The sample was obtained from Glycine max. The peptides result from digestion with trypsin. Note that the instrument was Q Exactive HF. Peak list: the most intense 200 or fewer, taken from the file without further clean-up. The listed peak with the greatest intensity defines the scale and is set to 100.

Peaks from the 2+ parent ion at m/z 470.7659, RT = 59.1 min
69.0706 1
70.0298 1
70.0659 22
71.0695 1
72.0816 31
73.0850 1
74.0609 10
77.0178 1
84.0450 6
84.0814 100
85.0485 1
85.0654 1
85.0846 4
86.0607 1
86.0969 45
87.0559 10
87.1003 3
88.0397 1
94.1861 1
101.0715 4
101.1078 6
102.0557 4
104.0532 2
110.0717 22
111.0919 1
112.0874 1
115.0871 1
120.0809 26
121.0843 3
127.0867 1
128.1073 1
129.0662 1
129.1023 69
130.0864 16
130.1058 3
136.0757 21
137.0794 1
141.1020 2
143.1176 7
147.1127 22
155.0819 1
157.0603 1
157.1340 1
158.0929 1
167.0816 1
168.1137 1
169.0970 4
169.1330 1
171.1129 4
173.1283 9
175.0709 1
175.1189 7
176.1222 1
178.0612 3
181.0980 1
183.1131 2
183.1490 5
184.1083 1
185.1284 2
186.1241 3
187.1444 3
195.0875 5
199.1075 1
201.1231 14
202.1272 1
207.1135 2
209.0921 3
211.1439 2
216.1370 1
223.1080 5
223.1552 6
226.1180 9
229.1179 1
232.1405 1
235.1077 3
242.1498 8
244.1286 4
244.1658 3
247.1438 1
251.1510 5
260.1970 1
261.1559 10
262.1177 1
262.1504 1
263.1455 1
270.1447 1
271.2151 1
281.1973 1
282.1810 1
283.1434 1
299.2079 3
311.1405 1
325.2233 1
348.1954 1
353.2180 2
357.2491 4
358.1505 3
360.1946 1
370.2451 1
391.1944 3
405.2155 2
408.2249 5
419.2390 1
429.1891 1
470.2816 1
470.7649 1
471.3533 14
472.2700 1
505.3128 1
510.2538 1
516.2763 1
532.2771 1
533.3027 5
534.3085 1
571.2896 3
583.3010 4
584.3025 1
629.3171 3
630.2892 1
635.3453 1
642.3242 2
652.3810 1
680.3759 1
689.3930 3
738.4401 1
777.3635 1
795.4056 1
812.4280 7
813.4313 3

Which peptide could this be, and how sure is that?
KGLAYFNK - 99%

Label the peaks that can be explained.
84.0814 K-NH3 immonium; 85.0846 K-NH3 immonium iso1; 86.0969 L/I immonium; 87.0559 N immonium; 87.1003 L/I immonium iso1; 101.1078 a_1; 120.0809 F immonium; 121.0843 F immonium iso1; 129.1023 y_1-H2O; 130.0864 y_1-NH3; 130.1058 y_1-H2O iso1; 136.0757 Y immonium; 137.0794 Y immonium iso1; 147.1127 y_1; 168.1137 b_2-H2O; 169.0970 b_2-NH3; 186.1241 b_2; 242.1498 int(GLA); 244.1286 y_2-NH3; 261.1559 y_2; 271.2151 a_3; 281.1973 b_3-H2O; 282.1810 b_3-NH3; 299.2079 b_3; 353.2180 b_4-NH3; 370.2451 b_4; 391.1944 y_3-NH3; 405.2155 int(GLAY); 408.2249 y_3; 470.7649 prec 2+; 505.3128 a_5; 516.2763 b_5-NH3; 533.3027 b_5; 534.3085 b_5 iso1; 571.2896 y_4; 642.3242 y_5; 652.3810 a_6; 680.3759 b_6; 795.4056 y_7-NH3; 812.4280 y_7; 813.4313 y_7 iso1

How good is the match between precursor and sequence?
By calculation the m/z is 470.7662, which means an error of -0.6 ppm.

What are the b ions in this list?
b2, b3, b4, b5 and b6.